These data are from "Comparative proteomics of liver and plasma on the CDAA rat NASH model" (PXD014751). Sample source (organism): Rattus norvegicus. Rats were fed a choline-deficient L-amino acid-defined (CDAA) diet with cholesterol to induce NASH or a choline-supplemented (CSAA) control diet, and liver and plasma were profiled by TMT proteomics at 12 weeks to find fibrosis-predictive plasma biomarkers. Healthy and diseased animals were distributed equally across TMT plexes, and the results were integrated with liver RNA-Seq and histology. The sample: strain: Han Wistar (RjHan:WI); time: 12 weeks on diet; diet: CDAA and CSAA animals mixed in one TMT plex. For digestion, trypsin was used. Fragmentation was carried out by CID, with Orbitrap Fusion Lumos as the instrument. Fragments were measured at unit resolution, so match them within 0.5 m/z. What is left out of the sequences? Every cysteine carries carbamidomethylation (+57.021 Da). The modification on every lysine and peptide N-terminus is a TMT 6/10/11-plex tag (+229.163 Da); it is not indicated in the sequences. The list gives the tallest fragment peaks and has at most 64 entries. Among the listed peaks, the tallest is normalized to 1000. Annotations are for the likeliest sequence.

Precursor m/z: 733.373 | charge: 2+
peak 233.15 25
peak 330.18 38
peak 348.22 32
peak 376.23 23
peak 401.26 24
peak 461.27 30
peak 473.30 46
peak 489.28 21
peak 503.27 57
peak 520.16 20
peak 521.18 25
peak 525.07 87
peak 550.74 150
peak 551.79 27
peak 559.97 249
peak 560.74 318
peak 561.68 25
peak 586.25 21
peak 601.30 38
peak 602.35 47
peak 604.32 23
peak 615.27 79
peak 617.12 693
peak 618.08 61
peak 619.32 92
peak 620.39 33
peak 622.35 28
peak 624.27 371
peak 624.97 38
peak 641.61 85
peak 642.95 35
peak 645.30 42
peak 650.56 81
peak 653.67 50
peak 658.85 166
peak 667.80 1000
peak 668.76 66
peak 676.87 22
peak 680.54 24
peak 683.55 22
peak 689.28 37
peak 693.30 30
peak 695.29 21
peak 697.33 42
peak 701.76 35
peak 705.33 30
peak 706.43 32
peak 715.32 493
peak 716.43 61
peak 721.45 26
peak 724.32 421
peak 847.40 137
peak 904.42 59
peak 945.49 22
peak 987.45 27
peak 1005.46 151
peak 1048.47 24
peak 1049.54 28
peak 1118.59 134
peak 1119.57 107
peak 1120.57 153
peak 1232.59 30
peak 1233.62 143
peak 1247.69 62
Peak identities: y3+ +ESL = 348.22, y4+ +L = 461.27, b6+ = 904.42, b7+ +T = 1005.46, b8+ +L = 1118.59, b9+ +E = 1247.69, b3-NH3+ = 602.35, b7-H2O+ = 987.45, b3+ or y6+ = 619.32, y8+ or b5+ = 847.40, precursor-H2O++ = 724.32, b8+ M+1 = 1119.57
Ranked matches:
* QTCDLGTLESL (almost certain, 98%)
Mods: only the fixed ones
Molecular formula: C58[13C]4H105N14[15N]O23S
Monoisotopic mass: 1464.7333 Da
Explained intensity: 20%
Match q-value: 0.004
Measured neutral mass: 1464.731 Da
Termini: one end was not made by the enzyme
Order not fixed by the main ion series: Q1-G6, S10-L11